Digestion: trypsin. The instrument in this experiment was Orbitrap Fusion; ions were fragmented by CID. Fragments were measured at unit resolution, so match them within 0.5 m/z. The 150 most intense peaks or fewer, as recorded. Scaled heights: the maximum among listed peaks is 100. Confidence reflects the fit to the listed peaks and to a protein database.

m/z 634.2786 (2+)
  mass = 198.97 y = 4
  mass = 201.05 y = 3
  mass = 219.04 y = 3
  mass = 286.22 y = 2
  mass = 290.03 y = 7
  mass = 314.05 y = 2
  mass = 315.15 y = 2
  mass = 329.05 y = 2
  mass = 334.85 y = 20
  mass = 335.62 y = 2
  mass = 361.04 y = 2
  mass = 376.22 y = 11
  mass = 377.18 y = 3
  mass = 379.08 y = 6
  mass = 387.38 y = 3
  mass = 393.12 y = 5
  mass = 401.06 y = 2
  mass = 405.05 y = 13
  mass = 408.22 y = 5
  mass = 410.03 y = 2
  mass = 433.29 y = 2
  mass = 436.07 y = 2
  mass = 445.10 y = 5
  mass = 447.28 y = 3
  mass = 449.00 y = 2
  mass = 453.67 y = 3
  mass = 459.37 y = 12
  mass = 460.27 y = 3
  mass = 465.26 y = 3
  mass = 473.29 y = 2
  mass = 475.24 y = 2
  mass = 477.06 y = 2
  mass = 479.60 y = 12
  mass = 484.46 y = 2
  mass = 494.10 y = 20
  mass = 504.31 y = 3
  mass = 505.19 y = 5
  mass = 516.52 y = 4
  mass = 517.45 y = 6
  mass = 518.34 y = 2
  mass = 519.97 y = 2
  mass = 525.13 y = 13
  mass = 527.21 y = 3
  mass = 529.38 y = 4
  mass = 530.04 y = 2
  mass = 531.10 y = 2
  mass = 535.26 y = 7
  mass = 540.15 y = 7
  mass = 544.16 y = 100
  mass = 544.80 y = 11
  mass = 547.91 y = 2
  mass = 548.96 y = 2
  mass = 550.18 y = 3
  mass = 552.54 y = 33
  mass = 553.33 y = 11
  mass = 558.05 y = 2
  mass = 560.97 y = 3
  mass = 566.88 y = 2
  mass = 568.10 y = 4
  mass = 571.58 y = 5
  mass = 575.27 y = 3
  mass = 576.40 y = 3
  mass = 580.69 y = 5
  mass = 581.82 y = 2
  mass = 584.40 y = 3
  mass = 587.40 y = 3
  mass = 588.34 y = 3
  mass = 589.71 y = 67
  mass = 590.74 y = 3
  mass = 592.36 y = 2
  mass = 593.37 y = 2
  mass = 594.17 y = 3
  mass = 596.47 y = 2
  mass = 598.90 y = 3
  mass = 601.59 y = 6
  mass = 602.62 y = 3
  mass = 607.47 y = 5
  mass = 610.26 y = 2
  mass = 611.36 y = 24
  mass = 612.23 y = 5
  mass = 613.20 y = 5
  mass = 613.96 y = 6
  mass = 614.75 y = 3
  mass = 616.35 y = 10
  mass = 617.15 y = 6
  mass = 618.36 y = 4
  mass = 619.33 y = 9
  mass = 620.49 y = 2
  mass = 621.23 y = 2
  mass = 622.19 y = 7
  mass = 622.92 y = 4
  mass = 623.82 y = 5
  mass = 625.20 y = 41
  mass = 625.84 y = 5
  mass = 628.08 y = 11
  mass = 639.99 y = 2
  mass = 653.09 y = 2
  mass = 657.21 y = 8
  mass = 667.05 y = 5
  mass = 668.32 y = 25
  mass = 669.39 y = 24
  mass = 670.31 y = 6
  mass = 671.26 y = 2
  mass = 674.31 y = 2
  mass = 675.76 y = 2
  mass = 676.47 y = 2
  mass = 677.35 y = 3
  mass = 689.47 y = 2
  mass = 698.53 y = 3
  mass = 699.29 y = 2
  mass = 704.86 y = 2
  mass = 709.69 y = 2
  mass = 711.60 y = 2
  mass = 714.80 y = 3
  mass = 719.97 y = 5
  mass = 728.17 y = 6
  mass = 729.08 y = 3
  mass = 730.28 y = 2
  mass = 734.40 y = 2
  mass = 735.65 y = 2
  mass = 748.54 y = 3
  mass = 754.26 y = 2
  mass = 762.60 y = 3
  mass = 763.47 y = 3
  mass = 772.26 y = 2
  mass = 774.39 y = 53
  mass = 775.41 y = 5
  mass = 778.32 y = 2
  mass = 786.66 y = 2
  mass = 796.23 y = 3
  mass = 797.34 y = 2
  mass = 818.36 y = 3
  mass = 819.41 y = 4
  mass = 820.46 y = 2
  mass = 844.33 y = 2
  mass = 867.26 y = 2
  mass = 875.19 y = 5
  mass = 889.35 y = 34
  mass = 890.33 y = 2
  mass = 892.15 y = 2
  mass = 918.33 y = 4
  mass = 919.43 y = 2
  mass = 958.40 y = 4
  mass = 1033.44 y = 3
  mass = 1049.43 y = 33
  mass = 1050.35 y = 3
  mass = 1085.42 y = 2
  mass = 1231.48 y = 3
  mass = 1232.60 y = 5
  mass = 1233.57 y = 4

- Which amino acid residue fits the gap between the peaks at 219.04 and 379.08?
  The difference is 160.04, which corresponds to cysteine (C) with carbamidomethylation, residue mass 160.03.

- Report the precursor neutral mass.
  That works out to 1266.543 Da: (m/z − 1.00728) × 2.

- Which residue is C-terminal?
  Alanine, written A.

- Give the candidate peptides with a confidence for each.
  (tmt)-YFAYDC(cam)EA (99%)

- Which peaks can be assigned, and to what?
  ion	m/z
y2-H2O	201.05
y2	219.04
y3	379.08
b1	393.12
y4	494.10
b3-H2O	593.37
b3	611.36
b3+i	612.23
precursor-H2O²⁺	625.20
y5	657.21
y6	728.17
y6+i	729.08
b4	774.39
b4+i	775.41
b5	889.35
b5+i	890.33
b6	1049.43
b6+i	1050.35